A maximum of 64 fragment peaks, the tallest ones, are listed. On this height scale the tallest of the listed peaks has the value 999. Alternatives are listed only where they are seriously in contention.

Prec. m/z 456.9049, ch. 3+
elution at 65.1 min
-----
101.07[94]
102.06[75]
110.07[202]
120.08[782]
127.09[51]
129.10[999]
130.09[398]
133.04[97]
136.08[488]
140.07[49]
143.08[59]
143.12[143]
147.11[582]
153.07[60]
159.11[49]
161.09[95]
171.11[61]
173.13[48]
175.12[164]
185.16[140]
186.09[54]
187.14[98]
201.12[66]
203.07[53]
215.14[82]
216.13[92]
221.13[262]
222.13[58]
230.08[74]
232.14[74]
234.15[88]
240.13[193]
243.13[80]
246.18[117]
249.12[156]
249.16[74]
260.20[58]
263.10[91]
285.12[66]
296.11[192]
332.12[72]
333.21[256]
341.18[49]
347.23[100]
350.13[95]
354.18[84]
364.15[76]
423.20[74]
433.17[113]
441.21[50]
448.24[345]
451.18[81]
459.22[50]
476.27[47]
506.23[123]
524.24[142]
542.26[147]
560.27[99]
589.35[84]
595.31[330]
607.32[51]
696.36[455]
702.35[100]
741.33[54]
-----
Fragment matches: y1 147.11, y2 246.18, y3 333.21, y4 448.24, y5 595.31, y6 696.36, b5 459.22, b6 560.27, y1-H2O 129.10, y1-NH3 130.09, b2-H2O 240.13, b4-H2O 354.18, b5-H2O 441.21, b6-H2O 542.26, a1 102.06, int TL-CO 187.14, int DS 203.07, int TL 215.14, int TF-CO 221.13, int TF 249.12, int FD 263.10, int FDS-H2O 332.12, int FDS 350.13, int TFD 364.15, int TFDS 451.18, Imm-F 120.08
Call: EKGGSTLTFDSVK - 99%
Monoisotopic mass: 1367.6933 Da
Error: -0.3 ppm
Share of listed intensity explained: 62%
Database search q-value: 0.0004
Observed mass: 1367.693 Da

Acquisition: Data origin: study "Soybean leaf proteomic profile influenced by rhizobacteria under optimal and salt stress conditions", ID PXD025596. The sample was obtained from Glycine max. Sample conditions: material: leaf; setting: growth chamber, vermiculite; time: 28 days after planting. Proteins were digested with trypsin. The experiment used Q Exactive HF as its mass spectrometer.